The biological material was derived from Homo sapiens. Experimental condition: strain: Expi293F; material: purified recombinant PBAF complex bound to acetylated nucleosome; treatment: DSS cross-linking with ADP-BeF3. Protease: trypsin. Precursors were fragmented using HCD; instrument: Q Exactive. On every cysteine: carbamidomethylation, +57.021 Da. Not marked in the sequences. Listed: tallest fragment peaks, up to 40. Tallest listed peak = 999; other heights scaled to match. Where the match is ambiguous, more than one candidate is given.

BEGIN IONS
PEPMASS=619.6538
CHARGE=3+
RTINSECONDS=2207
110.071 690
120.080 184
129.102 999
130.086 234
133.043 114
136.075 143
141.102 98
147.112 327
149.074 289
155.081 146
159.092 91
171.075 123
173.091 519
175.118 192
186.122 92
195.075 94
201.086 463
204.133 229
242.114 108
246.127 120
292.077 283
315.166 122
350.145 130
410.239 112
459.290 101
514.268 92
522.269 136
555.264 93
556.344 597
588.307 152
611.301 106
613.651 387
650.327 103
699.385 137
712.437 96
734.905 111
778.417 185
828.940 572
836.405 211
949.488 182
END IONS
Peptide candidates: {"AETSAISQDLEGVPPSKK": 0.90}
Mods: none
Formula: C79H133N21O30
Monoisotopic mass: 1855.9527 Da
Matched intensity: 53%
Taxon: Homo sapiens
Measured neutral mass: 1855.940 Da
Specificity: one end was not made by the enzyme
Order not fixed by the main ion series: A1-E2, I6-E11, G12-V13, P15-K17
Ion assignments: 147.112 -> y1 +K | 459.290 -> y4 +PSK | 556.344 -> y5 +P | 712.437 -> y7 +GV | 699.385 -> y13^2 | 734.905 -> y14^2 +A | 778.417 -> y15^2 +S | 828.940 -> y16^2 +T | 201.086 -> b2 +AE | 129.102 -> y1-H2O | 130.086 -> y1-NH3 | 173.091 -> a2 | 613.651 -> precursor-H2O^3 | 410.239 -> PPSK internal